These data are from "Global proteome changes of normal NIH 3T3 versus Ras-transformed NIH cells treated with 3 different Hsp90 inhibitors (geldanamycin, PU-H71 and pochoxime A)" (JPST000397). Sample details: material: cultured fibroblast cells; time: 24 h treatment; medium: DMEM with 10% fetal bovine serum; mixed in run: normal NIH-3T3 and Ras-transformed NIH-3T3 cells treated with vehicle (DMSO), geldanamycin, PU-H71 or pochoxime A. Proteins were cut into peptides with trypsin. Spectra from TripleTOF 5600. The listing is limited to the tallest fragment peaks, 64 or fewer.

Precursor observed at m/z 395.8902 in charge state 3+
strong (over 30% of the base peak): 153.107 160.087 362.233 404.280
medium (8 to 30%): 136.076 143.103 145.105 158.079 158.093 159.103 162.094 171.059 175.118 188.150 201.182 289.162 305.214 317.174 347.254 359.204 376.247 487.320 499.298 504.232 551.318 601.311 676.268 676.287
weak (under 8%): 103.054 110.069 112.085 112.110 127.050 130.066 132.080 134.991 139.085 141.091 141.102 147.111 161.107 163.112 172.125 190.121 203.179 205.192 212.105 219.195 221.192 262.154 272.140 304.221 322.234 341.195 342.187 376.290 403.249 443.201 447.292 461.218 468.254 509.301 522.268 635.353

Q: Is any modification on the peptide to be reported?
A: The answer is yes: an iTRAQ 8-plex tag on the N-terminus and oxidation on M2.

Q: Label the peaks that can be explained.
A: 175.118 y1; 262.154 y2; 359.204 y3; 522.268 y4; 635.353 y5; 404.280 b1; 551.318 b2; 158.093 y1-NH3; 341.195 y3-H2O; 487.320 b2-CH4SO; 376.290 a1; 136.076 Y immonium; 305.214 whole tag

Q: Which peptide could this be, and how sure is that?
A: {"(itraq8)-VM(ox)LYPSR": "99%"}

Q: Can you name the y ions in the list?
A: y1, y2, y3, y4 and y5.